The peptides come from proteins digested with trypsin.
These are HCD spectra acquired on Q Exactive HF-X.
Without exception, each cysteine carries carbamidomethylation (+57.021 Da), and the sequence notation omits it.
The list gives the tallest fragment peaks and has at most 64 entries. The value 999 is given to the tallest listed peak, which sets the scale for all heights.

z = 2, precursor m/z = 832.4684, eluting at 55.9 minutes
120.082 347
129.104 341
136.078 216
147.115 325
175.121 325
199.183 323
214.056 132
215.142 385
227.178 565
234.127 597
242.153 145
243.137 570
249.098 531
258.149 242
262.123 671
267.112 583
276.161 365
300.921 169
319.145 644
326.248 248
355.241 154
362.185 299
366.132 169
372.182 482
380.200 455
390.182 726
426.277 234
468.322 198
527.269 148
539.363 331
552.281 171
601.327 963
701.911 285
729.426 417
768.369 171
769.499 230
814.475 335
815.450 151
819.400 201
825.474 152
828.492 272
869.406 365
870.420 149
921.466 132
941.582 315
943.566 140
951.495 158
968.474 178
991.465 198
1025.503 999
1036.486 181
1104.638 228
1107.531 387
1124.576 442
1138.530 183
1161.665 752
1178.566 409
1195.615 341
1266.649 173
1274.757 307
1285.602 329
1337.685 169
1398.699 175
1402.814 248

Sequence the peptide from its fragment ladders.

Neutral mass 1662.922 Da (precursor m/z 832.4684, 2+).

y fragments, read from the C-terminus, starting with one water and one proton (19.018):
y1 147.115: +128.097 = K
y2 276.161: +129.046 = E
y? 601.327: +325.166 = a gap, left open
y? 729.426: +128.099 = K
y? 828.492: +99.066 = V
y? 941.582: +113.090 = L/I
y? 1104.638: +163.056 = Y
y? 1161.665: +57.027 = G
y? 1274.757: +113.092 = L/I
y? 1402.814: +128.057 = a gap, perhaps Q, or A + G
How far from the last y ion to MH+? 261.12 = a gap, perhaps F + N

Here is the b series, read from the N-terminus and starting from a proton (1.007):
b2 262.123: +261.116 = a gap, perhaps F + N
b3 319.145: +57.022 = G
b4 390.182: +71.037 = A

That gives (261.116 Da)GALGYLVK(325.166 Da)EK; these steps do not settle the rest. Read L as L or I.

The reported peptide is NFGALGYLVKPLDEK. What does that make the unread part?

NF weighs 261.111, for the gap of 261.116.
PLD weighs 325.164, for the gap of 325.166.
Whole peptide: calculated 1662.898 Da, measured 1662.922.

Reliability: 99%
Ions assigned:
120.082	Imm-F
129.104	y1-18
136.078	Imm-Y
147.115	y1
234.127	a2
242.153	GAL internal
258.149	y2-18
262.123	b2
276.161	y2
319.145	b3
362.185	a4
390.182	b4
601.327	y5
701.911	y13(2+)
729.426	y6
828.492	y7
941.582	y8
1104.638	y9
1161.665	y10
1274.757	y11
1402.814	y13